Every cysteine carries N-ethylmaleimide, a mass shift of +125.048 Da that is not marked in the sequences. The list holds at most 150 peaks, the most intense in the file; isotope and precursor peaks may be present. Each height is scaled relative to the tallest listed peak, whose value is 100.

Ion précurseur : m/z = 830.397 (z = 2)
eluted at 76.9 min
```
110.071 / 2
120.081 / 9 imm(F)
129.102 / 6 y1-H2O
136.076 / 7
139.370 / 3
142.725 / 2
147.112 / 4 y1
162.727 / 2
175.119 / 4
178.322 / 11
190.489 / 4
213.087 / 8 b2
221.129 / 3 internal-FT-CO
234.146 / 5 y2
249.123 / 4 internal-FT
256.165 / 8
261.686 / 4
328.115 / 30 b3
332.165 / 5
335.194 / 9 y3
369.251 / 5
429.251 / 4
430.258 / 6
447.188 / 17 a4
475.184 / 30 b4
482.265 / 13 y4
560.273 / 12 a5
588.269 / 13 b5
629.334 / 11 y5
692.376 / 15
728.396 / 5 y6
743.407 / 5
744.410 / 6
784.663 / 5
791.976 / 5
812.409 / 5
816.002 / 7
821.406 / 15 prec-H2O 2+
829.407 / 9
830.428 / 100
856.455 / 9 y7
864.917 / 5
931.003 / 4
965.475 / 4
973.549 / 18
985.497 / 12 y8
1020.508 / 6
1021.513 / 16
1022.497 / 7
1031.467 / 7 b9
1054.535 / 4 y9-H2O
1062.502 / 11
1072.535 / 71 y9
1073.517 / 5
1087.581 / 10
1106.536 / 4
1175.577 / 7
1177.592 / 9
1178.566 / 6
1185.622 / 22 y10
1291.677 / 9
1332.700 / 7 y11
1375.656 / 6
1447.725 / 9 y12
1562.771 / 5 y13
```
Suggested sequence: PDDFISEQVFFTSK
Reliability: 99%
Lower-ranked matches: none found
Formula: C77H110N16O25
Theoretical neutral mass: 1658.7828 Da
Explained intensity: 49%
Bond coverage: 13 of 13
Measured neutral mass: 1658.779 Da
Order not shown by the fragments: none

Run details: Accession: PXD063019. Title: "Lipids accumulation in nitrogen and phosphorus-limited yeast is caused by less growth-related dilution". The study covers Yarrowia lipolytica and Rhodotorula toruloides. Sample details: strain: IFO0880; material: cells; method: label-free data-dependent acquisition, Orbitrap Fusion Lumos. Digestion protease: trypsin. Fragmentation = HCD.